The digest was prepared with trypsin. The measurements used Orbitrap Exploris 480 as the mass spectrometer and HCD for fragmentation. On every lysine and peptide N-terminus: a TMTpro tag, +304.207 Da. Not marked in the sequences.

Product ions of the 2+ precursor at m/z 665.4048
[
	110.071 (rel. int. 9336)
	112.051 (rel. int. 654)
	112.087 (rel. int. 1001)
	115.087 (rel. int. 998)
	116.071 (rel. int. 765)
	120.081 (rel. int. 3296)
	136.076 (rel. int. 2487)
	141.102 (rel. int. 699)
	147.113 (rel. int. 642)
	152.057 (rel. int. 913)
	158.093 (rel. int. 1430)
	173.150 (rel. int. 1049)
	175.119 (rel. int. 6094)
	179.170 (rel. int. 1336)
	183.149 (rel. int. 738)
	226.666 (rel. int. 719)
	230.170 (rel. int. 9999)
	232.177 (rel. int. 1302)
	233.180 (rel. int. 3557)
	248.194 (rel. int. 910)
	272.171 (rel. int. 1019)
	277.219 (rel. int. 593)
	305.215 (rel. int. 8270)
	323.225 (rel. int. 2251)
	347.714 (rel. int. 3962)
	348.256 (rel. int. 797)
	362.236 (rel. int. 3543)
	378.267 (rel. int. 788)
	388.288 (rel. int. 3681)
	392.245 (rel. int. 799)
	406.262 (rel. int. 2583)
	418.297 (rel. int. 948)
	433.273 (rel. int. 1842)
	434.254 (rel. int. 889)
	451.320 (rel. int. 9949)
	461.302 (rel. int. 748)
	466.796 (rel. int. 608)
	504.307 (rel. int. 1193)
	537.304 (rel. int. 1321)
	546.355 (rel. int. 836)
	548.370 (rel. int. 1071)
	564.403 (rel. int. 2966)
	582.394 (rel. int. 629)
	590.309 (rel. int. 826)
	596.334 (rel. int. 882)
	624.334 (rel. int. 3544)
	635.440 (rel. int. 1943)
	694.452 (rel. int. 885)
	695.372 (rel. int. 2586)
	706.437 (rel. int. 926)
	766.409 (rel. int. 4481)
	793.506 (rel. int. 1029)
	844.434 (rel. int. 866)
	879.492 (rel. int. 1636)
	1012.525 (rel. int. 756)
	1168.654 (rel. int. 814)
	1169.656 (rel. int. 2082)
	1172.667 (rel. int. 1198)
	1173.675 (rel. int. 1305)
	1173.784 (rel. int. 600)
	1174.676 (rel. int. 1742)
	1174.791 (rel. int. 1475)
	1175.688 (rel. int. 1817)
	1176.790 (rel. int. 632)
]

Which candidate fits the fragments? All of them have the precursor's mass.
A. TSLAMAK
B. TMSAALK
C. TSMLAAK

Chosen: B (TMSAALK). Matched ions (b and y): 3 for A, 10 for B and 4 for C.

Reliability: 99%
Interpreted peaks: 451.320 [y1] | 305.215 [tag ion] | 766.409 [b5] | 624.334 [b3] | 564.403 [y2] | 695.372 [b4] | 406.262 [b1] | 635.440 [y3] | 879.492 [b6] | 537.304 [b2] | 793.506 [y5] | 596.334 [a3] | 378.267 [a1]